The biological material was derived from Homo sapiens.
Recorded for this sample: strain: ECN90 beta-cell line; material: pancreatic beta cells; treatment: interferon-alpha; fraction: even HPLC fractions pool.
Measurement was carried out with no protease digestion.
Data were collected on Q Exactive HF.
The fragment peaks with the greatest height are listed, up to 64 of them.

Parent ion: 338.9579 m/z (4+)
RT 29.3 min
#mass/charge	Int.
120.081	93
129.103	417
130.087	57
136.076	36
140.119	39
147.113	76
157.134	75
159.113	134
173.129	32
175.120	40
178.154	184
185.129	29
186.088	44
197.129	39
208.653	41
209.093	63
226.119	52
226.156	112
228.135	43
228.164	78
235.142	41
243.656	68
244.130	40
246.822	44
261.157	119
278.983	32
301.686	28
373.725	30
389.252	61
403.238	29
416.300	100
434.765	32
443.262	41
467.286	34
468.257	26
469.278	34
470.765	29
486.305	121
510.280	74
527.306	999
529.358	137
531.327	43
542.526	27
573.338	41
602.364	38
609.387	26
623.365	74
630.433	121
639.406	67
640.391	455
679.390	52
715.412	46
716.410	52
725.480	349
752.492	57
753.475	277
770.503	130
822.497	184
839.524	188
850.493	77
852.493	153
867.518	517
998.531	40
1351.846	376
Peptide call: RVRDLLNPKNK [0.99]
Modifications: none
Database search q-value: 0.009
Observed mass: 1351.802 Da
Order not fixed by the main ion series: R1-D4
Peak annotations:
120.081	b2-17(2+)
129.103	y1-18
130.087	y1-17
147.113	y1
226.156	int PK
228.135	int LN
235.142	y4-17(2+)
243.656	y4(2+)
244.130	y2-17
261.157	y2
389.252	y3
469.278	y4-17
486.305	y4
510.280	b4-17
527.306	b4
623.365	b5-17
640.391	b5
725.480	a6
753.475	b6
839.524	a7
850.493	b7-17
867.518	b7